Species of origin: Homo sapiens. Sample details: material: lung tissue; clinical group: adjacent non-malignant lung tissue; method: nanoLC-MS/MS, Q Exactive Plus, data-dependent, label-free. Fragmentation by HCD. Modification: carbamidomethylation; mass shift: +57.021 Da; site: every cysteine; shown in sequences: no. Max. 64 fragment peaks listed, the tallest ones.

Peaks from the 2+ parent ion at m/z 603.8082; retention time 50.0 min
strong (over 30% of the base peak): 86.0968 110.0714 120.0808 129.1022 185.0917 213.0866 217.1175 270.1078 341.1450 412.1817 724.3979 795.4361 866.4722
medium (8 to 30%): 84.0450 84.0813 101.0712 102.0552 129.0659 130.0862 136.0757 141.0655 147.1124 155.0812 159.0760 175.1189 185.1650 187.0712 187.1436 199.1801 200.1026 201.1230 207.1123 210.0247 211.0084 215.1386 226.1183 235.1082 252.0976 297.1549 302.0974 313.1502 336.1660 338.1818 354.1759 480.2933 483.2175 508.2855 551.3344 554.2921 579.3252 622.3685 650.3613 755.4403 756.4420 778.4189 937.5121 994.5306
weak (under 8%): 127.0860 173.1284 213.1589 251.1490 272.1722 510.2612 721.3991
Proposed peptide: DPGAAAGLSLHPT
Confidence: 0.99
Modified residues: none
Chemical formula: C52H83N15O18
Monoisotopic mass: 1205.6041 Da
Explained intensity: 60%
Bonds covered: 8 of 12
Protein match: Laminin subunit alpha-3 (LAMA3, Q16787)
Residues: 38-50
Protein's organism: Homo sapiens
Peaks accounted for:
* 217.1175 = y2
* 354.1759 = y3
* 554.2921 = y5
* 724.3979 = y7
* 795.4361 = y8
* 866.4722 = y9
* 937.5121 = y10
* 994.5306 = y11
* 213.0866 = b2
* 270.1078 = b3
* 341.1450 = b4
* 412.1817 = b5
* 483.2175 = b6
* 102.0552 = y1-H2O
* 336.1660 = y3-H2O
* 252.0976 = b3-H2O
* 185.0917 = a2
* 313.1502 = a4
* 101.0712 = internal GA-CO
* 127.0860 = internal PG-CO
* 129.0659 = internal GA
* 155.0812 = internal PG
* 173.1284 = internal LS-CO
* 200.1026 = internal GAA
* 201.1230 = internal LS
* 226.1183 = internal PGA
* 251.1490 = internal LH
* 297.1549 = internal PGAA
* 338.1818 = internal SLH
* 86.0968 = immonium L/I
* 110.0714 = immonium H